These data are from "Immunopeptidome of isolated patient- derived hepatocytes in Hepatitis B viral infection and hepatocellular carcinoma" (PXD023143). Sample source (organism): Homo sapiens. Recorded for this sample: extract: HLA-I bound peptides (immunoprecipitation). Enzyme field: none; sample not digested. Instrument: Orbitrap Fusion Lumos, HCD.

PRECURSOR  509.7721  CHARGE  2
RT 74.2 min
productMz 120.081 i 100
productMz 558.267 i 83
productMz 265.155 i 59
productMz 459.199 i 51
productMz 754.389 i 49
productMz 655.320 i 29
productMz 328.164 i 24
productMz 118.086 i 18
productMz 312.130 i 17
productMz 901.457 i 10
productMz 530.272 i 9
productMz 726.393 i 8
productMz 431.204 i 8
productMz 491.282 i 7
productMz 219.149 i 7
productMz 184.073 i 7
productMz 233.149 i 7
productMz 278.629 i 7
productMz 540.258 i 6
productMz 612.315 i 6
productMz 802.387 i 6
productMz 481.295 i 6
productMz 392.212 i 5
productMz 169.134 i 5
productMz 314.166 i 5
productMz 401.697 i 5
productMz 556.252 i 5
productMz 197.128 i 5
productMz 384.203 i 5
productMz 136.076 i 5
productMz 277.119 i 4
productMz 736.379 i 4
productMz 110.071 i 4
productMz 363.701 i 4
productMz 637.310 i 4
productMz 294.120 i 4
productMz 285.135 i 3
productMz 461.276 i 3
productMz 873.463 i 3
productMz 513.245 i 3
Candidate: SSHFVPVFV (0.99)
Modified residues: none | Elemental formula: C50H71N11O12 | Precursor mass error: +1.3 ppm | Intensity explained: 85% | Bond coverage: 6 of 8 | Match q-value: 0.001 | Taxon: Homo sapiens | Order taken from the database: S1-H3
Annotated peaks:
y1 +V 118.086
y2 +F 265.155
y4 +PV 461.276
b3 +SSH 312.130
b4 +F 459.199
b5 +V 558.267
b6 +P 655.320
b6++ 328.164
b7 +V 754.389
b8 +F 901.457
b3-H2O 294.120
b5-H2O 540.258
b6-H2O 637.310
b7-H2O 736.379
a4 431.204
a5 530.272
a7 726.393
a8 873.463
internal VP-CO 169.134
internal VP 197.128
internal HF 285.135
internal HFV 384.203
immonium H 110.071
immonium F 120.081